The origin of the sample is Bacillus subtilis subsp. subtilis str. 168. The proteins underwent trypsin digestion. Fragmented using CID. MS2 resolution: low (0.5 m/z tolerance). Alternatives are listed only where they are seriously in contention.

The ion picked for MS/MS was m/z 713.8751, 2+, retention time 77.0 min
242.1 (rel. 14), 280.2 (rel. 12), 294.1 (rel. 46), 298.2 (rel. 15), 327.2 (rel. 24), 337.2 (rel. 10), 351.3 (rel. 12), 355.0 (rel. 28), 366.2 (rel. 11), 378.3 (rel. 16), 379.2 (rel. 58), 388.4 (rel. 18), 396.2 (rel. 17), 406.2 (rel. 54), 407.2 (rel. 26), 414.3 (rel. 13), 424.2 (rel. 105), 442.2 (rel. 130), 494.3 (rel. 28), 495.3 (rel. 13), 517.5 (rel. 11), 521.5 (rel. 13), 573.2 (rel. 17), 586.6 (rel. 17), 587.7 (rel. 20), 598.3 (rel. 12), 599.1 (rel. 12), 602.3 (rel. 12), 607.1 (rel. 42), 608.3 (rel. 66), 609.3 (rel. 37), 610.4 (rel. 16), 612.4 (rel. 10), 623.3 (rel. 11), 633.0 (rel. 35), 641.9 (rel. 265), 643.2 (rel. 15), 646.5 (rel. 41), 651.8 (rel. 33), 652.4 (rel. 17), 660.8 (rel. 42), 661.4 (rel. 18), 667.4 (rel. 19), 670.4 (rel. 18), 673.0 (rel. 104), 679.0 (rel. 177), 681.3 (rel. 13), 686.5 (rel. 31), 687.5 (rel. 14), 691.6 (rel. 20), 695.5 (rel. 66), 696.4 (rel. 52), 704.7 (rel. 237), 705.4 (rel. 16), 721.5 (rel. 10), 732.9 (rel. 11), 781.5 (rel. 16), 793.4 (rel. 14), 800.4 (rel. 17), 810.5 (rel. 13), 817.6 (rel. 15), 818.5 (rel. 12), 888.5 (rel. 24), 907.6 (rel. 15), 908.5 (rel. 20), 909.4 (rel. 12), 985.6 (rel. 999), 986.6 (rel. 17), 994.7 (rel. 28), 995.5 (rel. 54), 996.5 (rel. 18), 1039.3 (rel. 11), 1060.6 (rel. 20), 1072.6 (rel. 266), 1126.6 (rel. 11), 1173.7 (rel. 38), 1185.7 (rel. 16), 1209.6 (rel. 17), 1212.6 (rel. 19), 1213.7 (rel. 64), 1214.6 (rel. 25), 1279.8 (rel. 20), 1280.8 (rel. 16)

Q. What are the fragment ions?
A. {"a4": 327.2, "b4": 355.0, "b5-H2O": 424.2, "b5": 442.2, "y12²⁺": 641.9, "y6": 646.5, "prec-H2O²⁺": 704.7, "y8": 888.5, "y9": 985.6, "y9 iso1": 986.6, "y10": 1072.6}

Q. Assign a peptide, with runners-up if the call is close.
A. {"SGPLSPEIEEAVAK": "99%"}

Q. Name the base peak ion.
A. The peak at m/z 985.6 is y9: the last 9 residues (PEIEEAVAK), charge 1+.

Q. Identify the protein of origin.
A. Aconitate hydratase A (citB, P09339), residues 523 to 536.